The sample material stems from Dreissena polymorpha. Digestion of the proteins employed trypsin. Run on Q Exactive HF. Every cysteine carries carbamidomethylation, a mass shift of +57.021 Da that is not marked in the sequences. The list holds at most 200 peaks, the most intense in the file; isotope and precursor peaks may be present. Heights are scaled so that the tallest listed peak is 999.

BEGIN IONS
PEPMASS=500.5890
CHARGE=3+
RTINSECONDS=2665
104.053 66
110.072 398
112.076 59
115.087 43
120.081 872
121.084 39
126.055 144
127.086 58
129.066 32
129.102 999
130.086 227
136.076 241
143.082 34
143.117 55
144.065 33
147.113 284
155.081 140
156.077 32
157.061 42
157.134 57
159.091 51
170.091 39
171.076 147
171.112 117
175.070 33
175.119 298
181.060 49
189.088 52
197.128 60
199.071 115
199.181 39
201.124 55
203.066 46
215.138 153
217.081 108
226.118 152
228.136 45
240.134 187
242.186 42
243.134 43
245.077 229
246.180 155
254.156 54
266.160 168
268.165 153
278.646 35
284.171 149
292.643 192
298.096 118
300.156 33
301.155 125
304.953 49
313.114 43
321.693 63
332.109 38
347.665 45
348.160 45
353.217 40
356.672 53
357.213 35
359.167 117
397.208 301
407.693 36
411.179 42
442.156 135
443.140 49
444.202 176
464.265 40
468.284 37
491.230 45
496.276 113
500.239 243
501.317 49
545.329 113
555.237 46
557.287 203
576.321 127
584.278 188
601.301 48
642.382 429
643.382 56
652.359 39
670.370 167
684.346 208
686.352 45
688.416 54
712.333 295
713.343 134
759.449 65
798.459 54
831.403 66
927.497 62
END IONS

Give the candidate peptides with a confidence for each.
- QSDEIEKILCHK | 0.99

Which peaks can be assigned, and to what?
110.072  Imm-H
129.102  y1-H2O
130.086  y1-NH3
147.113  y1
199.071  b2-NH3
266.160  y2-H2O
284.171  y2
313.114  b3-H2O
332.109  internal-SDE
411.179  internal-LCH
442.156  b4-H2O
443.140  b4-NH3
444.202  y3
464.265  y7^2
555.237  b5-H2O
557.287  y4
576.321  y9-H2O^2
670.370  y5
686.352  y11^2
798.459  y6
927.497  y7